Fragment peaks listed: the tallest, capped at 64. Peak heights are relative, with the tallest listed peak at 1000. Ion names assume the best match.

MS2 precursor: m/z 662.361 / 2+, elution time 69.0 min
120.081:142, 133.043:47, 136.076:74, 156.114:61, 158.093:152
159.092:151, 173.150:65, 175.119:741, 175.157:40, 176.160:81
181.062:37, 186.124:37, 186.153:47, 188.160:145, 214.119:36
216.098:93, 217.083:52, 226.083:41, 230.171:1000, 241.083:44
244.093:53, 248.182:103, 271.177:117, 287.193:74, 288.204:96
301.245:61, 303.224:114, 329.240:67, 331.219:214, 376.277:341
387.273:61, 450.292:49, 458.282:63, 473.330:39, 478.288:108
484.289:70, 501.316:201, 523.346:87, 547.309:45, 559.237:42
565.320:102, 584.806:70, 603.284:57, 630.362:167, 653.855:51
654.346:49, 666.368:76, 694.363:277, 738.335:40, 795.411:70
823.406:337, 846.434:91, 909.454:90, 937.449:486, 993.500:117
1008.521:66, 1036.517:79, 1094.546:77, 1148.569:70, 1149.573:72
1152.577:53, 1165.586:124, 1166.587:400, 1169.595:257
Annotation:
120.081: imm. F
158.093: y1-NH3
175.119: y1
186.124: NV-CO internal
214.119: NV internal
216.098: EN-CO internal
217.083: SE internal
226.083: EN-H2O internal
230.171: intact tag
244.093: EN internal
271.177: y2-NH3
288.204: y2
303.224: a1
331.219: b1
387.273: y3
450.292: a2
478.288: b2
484.289: y4-NH3
501.316: y4
547.309: b3-H2O
565.320: b3
630.362: y5
666.368: a4
694.363: b4
795.411: a5
823.406: b5
846.434: y7
909.454: a6
937.449: b6
993.500: y8
1008.521: a7
1036.517: b7
Peptide call: [+229.1629]-TFSEENVIR
How sure: 99%
Elemental formula: C55[13C]4H95N14[15N]O19 | Theoretical neutral mass: 1322.7033 Da | Explained intensity: 64% | Cleavages seen: 8 of 8 | Source protein: Thioredoxin-related transmembrane protein 2 (Tmx2, Q9D710) | Species: Mus musculus | Observed mass: 1322.707 Da | Cleavage: one end was not made by the enzyme | Stretches of unproven order: none

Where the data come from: The sample analysed here came from Mus musculus. The digesting enzyme was trypsin. Acquisition was done on Orbitrap Fusion Lumos.